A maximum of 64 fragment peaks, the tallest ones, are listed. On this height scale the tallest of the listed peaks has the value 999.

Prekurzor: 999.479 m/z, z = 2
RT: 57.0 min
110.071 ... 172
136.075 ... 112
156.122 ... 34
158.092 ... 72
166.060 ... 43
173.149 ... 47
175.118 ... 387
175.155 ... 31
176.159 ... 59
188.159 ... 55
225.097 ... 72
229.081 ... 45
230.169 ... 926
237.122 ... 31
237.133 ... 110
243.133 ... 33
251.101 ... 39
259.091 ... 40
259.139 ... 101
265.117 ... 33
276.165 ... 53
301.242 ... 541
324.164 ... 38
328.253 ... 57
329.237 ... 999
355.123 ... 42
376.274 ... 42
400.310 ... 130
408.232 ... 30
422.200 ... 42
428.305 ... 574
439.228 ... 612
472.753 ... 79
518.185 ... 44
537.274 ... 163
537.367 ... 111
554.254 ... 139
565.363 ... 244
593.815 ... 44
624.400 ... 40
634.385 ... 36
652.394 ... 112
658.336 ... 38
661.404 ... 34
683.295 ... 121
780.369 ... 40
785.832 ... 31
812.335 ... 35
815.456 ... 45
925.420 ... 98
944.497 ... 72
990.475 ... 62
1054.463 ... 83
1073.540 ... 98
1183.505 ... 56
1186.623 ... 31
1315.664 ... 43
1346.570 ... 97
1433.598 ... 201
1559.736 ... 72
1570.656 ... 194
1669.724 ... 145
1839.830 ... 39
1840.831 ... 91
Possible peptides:
- (tmt)-VVHSYEELEEN(deam)YTR - 0.99
Modified residues: a TMT 6/10/11-plex tag on the N-terminus and deamidation on N11; Calculated mass: 1996.9581 Da; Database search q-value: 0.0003; Precursor neutral mass: 1996.943 Da
Ions assigned:
- 329.237: b1
- 230.169: cleaved tag
- 439.228: y3
- 428.305: b2
- 301.242: a1
- 175.118: y1
- 565.363: b3
- 1433.598: y11
- 1570.656: y12
- 110.071: H immonium
- 537.274: b7^2+
- 1669.724: y13
- 554.254: y4
- 400.310: a2
- 683.295: y5
- 652.394: b4
- 136.075: Y immonium
- 537.367: a3
- 237.133: int VH
- 259.139: y2-NH3
- 925.420: y7
- 1073.540: b7
- 1346.570: y10
- 1054.463: y8
- 1559.736: b11
- 225.097: int HS
- 944.497: b6
- 158.092: y1-NH3
- 990.475: prec-H2O^2+
- 1183.505: y9
- 276.165: y2
- 815.456: b5
- 593.815: b8^2+
- 1315.664: b9
- 422.200: y3-NH3
- 624.400: a4
- 259.091: int EE
- 780.369: b11^2+
- 251.101: int SY
- 324.164: int VHS
- 658.336: b9^2+
- 634.385: b4-H2O
- 812.335: y6
- 243.133: int EL
- 265.117: int YT
- 237.122: int YT-CO
- 785.832: y12^2+
- 1186.623: b8

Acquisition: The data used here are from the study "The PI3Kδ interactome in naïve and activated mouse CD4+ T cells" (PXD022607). This sample is of Mus musculus origin. Experimental condition: material: CD4+ T cell blasts; extract: streptavidin affinity purification; mixed: p110δ-AviTag vs control pull-down, unstimulated vs TCR-stimulated. Digest: trypsin. MS instrument: Q Exactive Plus | fragmentation: HCD.